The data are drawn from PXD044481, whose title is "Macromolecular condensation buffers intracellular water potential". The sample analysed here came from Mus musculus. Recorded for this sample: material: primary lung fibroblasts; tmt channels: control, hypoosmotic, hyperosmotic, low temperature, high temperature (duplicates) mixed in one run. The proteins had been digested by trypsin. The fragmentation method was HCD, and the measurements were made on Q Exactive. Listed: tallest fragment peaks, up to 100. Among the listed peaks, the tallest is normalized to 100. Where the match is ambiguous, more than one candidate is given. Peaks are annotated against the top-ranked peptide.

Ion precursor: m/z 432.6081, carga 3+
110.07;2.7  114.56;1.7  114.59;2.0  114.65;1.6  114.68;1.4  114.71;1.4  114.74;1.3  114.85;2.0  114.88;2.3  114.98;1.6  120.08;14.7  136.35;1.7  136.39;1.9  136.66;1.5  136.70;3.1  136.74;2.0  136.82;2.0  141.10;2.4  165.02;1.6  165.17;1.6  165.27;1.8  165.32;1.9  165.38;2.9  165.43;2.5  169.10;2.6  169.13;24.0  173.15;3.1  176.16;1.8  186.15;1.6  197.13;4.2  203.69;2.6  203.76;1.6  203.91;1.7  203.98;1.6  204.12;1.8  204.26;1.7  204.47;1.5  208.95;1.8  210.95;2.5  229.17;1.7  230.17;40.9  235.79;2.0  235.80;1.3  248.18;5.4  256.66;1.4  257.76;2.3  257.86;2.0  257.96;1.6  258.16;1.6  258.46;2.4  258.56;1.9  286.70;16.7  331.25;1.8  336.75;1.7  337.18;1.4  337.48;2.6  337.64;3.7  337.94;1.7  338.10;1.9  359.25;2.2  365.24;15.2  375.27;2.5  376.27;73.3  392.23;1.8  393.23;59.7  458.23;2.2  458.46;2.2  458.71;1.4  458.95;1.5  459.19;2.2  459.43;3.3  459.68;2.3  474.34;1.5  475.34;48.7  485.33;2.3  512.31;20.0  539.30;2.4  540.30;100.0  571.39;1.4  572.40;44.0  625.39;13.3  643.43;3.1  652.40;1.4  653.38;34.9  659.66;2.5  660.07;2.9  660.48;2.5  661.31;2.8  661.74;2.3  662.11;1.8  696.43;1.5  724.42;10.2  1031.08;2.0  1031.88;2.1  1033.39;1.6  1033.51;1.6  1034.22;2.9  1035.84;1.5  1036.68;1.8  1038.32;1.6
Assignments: imm(F) (120.08); internal AP-CO (141.10); internal AP (169.10); internal PV-CO (169.13); internal PV (197.13); intact tag (230.17); y3 2+ (286.70); y1-NH3 (359.25); a1 (365.24); y1 (376.27); b1 (393.23); y2 (475.34); a2 (512.31); b2 (540.30); y3 (572.40); a3 (625.39); y4 (643.43); b3 (653.38); a4 (696.43); b4 (724.42)
Possible peptides:
#1 (+229.16)-YFIAPVK(+229.16) (confidence 99%)
Chemical formula: C59[13C]8H104N10[15N]2O13; Calculated mass: 1294.8055 Da; Explained intensity: 77%; Cleavages seen: 6 of 6; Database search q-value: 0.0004